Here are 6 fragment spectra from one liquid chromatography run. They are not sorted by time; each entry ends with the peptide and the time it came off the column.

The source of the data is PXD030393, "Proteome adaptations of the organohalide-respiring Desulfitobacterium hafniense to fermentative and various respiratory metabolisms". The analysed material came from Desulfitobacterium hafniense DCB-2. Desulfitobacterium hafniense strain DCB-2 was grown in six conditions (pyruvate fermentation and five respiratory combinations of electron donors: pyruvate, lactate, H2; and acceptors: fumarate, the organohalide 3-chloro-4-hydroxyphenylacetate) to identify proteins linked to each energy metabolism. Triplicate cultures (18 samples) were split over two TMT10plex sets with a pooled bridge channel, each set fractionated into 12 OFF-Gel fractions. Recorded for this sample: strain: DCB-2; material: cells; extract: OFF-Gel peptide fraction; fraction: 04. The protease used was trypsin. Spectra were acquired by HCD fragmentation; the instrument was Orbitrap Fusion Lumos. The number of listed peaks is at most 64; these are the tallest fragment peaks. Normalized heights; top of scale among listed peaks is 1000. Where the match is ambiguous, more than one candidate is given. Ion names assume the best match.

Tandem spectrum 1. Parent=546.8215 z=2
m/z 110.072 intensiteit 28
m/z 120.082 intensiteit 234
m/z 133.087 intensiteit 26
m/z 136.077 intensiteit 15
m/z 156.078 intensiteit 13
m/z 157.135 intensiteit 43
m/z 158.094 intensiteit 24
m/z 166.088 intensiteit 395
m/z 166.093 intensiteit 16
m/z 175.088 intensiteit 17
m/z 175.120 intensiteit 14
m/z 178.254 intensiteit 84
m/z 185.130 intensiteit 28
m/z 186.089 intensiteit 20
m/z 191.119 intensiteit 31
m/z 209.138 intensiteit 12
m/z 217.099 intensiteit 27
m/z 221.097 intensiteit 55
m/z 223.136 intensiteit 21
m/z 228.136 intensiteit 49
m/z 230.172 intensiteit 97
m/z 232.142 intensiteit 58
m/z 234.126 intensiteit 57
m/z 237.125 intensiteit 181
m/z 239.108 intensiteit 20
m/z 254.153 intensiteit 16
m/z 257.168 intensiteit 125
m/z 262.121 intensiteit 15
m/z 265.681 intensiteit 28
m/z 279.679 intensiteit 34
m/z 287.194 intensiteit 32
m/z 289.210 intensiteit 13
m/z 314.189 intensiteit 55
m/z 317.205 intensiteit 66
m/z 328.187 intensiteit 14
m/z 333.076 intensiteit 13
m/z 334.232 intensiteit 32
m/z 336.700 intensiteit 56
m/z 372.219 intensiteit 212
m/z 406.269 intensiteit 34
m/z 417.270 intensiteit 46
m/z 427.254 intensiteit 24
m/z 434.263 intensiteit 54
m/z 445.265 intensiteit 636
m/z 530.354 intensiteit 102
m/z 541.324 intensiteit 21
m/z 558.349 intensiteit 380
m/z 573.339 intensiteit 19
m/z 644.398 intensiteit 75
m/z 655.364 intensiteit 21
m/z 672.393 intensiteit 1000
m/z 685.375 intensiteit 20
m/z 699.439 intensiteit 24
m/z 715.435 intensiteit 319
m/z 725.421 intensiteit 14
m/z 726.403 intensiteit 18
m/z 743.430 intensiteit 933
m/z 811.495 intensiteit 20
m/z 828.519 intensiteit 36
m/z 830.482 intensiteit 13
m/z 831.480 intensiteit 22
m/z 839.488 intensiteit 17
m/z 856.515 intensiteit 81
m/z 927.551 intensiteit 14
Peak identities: 120.082 = Imm-F; 157.135 = AI-CO internal; 158.094 = NA-CO internal; 166.088 = y1; 185.130 = AI internal; 186.089 = NA internal; 228.136 = IN internal; 230.172 = tag ion; 237.125 = y2; 289.210 = a1; 317.205 = b1; 417.270 = a2; 427.254 = b2-H2O; 445.265 = b2; 530.354 = a3; 541.324 = b3-NH3; 558.349 = b3; 644.398 = a4; 655.364 = b4-NH3; 672.393 = b4; 715.435 = a5; 725.421 = b5-H2O; 726.403 = b5-NH3; 743.430 = b5; 828.519 = a6; 839.488 = b6-NH3; 856.515 = b6; 927.551 = b7
Top hit: [TMT6plex]-SQINAIAF
Reliability: confident, 99%
RT: 98.9 min

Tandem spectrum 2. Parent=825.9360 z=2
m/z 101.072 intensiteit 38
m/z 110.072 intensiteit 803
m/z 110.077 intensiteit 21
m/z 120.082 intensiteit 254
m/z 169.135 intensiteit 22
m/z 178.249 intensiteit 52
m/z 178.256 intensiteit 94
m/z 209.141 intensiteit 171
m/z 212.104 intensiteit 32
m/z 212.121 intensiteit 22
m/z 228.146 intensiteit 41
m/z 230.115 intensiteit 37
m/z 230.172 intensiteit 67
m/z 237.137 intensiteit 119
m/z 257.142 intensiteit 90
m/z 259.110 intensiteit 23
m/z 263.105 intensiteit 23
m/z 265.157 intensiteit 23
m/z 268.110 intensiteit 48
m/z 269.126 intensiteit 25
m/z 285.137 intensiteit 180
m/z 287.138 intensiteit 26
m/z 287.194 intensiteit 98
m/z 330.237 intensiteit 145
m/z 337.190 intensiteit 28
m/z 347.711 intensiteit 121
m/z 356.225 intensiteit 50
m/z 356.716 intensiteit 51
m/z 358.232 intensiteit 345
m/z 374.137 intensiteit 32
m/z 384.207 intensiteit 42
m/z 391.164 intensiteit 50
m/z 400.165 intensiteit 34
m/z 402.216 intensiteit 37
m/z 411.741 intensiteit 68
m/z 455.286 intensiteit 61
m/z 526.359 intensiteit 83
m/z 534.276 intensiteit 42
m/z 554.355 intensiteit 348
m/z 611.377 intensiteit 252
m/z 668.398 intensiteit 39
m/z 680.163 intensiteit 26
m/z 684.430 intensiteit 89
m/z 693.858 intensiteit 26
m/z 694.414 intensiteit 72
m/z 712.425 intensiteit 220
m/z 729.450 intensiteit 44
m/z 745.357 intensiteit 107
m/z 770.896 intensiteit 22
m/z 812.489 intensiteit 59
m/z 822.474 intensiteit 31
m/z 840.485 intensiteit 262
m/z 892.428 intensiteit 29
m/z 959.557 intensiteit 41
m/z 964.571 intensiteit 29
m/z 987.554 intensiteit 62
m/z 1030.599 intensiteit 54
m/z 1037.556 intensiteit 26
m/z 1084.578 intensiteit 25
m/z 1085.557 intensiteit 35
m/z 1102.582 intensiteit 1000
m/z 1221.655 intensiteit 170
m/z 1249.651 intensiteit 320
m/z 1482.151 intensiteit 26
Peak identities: 101.072 = Imm-Q; 110.072 = Imm-H; 120.082 = Imm-F; 209.141 = HV-CO internal; 212.104 = TQ-H2O internal; 230.115 = TQ internal; 230.172 = tag ion; 237.137 = HV internal; 257.142 = FH-CO internal; 263.105 = FD internal; 265.157 = y2; 269.126 = GTQ-H2O internal; 285.137 = FH internal; 287.138 = GTQ internal; 287.194 = b1; 330.237 = a2; 358.232 = b2; 384.207 = y3-H2O; 391.164 = QFD internal; 400.165 = DFH internal; 402.216 = y3; 455.286 = b3; 526.359 = a4; 554.355 = b4; 611.377 = b5; 684.430 = a6; 693.858 = b11^2; 694.414 = b6-H2O; 712.425 = b6; 812.489 = a7; 822.474 = b7-H2O; 840.485 = b7; 959.557 = a8; 987.554 = b8; 1084.578 = b9-H2O; 1085.557 = b9-NH3; 1102.582 = b9; 1221.655 = a10; 1249.651 = b10
Top hit: [TMT6plex]-GAPVGTQFDFHVF
Reliability: confident, 99%
RT: 108.5 min

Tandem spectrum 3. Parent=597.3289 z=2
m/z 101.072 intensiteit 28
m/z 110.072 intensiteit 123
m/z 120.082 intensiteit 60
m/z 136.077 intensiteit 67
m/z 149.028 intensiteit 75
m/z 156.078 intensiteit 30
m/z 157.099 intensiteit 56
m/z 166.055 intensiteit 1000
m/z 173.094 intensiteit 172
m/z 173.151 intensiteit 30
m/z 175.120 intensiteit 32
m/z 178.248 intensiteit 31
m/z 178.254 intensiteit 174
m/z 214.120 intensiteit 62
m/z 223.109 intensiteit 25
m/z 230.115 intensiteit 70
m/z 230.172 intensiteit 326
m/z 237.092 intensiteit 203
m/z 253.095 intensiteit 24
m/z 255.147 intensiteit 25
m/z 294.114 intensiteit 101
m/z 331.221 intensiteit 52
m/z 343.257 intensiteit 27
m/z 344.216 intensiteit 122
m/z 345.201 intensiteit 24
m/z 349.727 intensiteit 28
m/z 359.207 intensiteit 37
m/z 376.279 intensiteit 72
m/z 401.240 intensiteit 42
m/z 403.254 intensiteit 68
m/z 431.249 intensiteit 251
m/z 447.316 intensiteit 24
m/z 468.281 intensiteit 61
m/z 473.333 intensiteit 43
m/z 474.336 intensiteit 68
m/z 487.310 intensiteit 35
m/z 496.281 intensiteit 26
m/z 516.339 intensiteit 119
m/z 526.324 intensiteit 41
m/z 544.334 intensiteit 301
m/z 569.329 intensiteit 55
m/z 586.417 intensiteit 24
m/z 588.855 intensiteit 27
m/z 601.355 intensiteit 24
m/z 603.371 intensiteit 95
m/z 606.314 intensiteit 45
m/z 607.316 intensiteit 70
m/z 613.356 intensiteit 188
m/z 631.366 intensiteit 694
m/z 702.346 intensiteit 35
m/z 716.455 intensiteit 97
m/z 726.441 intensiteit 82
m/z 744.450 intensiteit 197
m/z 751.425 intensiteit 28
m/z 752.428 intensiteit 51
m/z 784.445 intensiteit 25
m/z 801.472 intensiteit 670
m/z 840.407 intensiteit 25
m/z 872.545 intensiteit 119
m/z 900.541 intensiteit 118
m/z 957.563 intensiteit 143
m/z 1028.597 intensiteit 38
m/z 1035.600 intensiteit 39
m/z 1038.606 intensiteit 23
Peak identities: 157.099 = GV internal; 166.055 = y1; 173.094 = y2-CH4SO; 214.120 = GVG internal; 230.115 = y3-CH4SO; 230.172 = tag ion; 237.092 = y2; 294.114 = y3; 344.216 = b1; 401.240 = SLSI internal; 403.254 = a2; 431.249 = b2; 516.339 = a3; 526.324 = b3-H2O; 544.334 = b3; 603.371 = a4; 613.356 = b4-H2O; 631.366 = b4; 716.455 = a5; 726.441 = b5-H2O; 744.450 = b5; 784.445 = b6-NH3; 801.472 = b6; 872.545 = a7; 900.541 = b7; 957.563 = b8; 1028.597 = b9
Top hit: [TMT6plex]-NSLSIGVGAM[Oxidation]
Reliability: confident, 99%
RT: 83.3 min

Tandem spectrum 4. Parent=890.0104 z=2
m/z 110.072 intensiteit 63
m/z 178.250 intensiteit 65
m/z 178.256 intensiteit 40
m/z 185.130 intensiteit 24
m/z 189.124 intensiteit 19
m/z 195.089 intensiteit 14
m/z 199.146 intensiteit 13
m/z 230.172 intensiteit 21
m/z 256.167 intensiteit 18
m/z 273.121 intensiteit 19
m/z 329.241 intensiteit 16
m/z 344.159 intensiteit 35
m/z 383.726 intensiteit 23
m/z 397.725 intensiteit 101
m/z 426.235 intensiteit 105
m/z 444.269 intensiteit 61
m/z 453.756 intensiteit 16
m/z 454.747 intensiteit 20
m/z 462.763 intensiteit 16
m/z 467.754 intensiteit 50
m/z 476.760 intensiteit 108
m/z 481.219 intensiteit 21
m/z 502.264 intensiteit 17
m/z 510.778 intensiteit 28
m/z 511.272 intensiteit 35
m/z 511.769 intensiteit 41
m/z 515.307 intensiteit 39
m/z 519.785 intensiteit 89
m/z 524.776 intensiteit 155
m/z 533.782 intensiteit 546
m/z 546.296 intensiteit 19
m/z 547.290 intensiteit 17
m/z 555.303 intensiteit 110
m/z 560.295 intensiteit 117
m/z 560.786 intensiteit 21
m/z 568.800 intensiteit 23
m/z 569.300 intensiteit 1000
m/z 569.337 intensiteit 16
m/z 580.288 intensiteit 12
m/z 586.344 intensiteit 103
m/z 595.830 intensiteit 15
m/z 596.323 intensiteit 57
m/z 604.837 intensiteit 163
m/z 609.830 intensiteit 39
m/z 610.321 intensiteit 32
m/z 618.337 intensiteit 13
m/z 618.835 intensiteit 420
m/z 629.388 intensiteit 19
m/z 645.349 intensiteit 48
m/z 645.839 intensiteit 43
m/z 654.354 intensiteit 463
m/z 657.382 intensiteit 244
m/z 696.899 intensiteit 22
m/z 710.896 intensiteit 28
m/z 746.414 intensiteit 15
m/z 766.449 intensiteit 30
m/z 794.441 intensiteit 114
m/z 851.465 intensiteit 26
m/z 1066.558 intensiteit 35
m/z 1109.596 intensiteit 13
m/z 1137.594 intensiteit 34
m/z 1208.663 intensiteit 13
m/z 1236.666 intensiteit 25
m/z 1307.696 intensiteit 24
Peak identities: 110.072 = Imm-H; 185.130 = AI internal; 189.124 = y2; 195.089 = HG internal; 199.146 = VV internal; 230.172 = tag ion; 256.167 = AIA internal; 273.121 = GTN internal; 329.241 = b1; 344.159 = GTNA internal; 444.269 = b2; 467.754 = b8-H2O^2; 476.760 = b8^2; 515.307 = b3; 524.776 = b9-H2O^2; 533.782 = b9^2; 560.295 = b10-H2O^2; 560.786 = b10-NH3^2; 569.300 = b10^2; 586.344 = b4; 609.830 = b11-H2O^2; 610.321 = b11-NH3^2; 618.835 = b11^2; 629.388 = a5; 645.349 = b12-H2O^2; 645.839 = b12-NH3^2; 654.354 = b12^2; 657.382 = b5; 710.896 = b13^2; 746.414 = b14^2; 766.449 = a6; 794.441 = b6; 851.465 = b7; 1066.558 = b9; 1109.596 = a10; 1137.594 = b10; 1208.663 = a11; 1236.666 = b11; 1307.696 = b12
Top hit: [TMT6plex]-VDAAAHGTNAVAIAVVA
Reliability: confident, 99%
RT: 89.7 min

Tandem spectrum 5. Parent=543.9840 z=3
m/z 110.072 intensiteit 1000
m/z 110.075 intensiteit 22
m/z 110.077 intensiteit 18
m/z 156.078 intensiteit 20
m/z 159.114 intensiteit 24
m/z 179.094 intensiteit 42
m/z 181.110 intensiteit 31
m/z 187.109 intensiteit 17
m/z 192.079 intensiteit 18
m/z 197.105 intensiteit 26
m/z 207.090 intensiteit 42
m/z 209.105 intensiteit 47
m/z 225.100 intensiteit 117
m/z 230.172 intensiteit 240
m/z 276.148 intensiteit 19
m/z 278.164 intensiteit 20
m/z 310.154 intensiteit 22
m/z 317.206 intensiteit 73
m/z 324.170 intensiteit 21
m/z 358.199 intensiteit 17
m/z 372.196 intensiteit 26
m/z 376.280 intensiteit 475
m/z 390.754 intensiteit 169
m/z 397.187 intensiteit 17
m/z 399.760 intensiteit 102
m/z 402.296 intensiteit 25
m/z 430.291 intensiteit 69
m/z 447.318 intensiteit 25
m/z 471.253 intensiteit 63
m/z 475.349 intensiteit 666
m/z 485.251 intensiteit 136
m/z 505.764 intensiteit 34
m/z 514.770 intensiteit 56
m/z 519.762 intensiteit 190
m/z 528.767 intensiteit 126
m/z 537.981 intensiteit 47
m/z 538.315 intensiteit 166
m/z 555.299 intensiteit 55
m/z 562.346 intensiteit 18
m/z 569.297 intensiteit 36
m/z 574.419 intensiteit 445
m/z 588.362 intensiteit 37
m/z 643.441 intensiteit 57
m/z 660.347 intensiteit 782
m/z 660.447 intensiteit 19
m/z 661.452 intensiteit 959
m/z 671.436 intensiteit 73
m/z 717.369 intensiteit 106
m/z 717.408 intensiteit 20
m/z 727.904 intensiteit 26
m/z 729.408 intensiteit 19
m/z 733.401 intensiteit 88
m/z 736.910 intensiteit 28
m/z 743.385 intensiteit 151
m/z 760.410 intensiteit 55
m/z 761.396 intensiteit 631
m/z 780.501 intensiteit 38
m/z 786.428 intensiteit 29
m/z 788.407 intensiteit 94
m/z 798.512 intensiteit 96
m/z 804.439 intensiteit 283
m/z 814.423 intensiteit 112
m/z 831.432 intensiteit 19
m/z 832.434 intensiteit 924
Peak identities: 110.072 = Imm-H; 159.114 = SV-CO internal; 181.110 = AH-CO internal; 187.109 = SV internal; 197.105 = HS-CO internal; 207.090 = HS-H2O internal; 209.105 = AH internal; 225.100 = HS internal; 230.172 = tag ion; 310.154 = TAH internal; 317.206 = b1; 324.170 = HSV internal; 376.280 = y1; 390.754 = y5-H2O^2; 397.187 = TAHS internal; 399.760 = y5^2; 402.296 = a2; 430.291 = b2; 475.349 = y2; 485.251 = b7^2; 519.762 = b8-H2O^2; 528.767 = b8^2; 537.981 = precursor-H2O^3; 569.297 = b9-H2O^2; 574.419 = y3; 643.441 = y4-H2O; 660.347 = b4; 661.452 = y4; 733.401 = a5; 743.385 = b5-H2O; 761.396 = b5; 780.501 = y5-H2O; 798.512 = y5; 804.439 = a6; 814.423 = b6-H2O; 832.434 = b6
Top hit: [TMT6plex]-SLDDTAHSVVK[TMT6plex]
Reliability: confident, 99%
RT: 67.9 min

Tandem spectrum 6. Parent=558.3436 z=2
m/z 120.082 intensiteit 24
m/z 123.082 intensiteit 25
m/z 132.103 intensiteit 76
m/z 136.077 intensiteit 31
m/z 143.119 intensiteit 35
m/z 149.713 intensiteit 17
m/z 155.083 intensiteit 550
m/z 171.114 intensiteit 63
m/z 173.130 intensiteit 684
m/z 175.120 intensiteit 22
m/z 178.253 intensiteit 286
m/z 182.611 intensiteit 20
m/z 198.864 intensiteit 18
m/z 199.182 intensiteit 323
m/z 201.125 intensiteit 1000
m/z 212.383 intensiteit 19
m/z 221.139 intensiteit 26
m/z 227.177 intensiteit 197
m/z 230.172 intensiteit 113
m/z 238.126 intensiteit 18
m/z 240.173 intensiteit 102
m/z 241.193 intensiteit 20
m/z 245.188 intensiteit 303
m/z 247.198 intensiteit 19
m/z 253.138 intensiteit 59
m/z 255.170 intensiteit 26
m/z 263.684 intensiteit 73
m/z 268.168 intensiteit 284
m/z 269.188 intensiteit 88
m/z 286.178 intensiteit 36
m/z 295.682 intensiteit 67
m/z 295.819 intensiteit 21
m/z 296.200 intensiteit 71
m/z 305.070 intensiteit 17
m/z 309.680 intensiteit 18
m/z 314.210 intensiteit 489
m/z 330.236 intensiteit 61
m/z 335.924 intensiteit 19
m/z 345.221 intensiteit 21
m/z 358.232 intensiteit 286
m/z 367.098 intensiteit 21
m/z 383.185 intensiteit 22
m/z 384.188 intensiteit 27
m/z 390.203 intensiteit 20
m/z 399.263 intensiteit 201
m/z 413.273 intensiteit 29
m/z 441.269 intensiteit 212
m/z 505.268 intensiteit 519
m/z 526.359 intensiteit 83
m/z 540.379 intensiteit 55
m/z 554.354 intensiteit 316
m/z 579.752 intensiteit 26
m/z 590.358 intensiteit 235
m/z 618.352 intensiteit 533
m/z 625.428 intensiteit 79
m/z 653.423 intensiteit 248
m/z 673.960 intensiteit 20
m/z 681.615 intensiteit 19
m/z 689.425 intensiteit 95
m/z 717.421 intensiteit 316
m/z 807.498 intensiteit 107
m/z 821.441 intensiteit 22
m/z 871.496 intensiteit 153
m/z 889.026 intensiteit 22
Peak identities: 132.103 = y1; 227.177 = y2-H2O; 230.172 = tag ion; 245.188 = y2; 268.168 = PGL internal; 330.236 = a1; 358.232 = b1; 399.263 = y4; 441.269 = b2-CH4SO; 505.268 = b2; 554.354 = b3-CH4SO; 590.358 = a3; 618.352 = b3; 653.423 = b4-CH4SO; 689.425 = a4; 717.421 = b4; 807.498 = b6-CH4SO; 871.496 = b6
Top hit: [TMT6plex]-QM[Oxidation]IVPGLL
Reliability: confident, 99%
RT: 109.4 min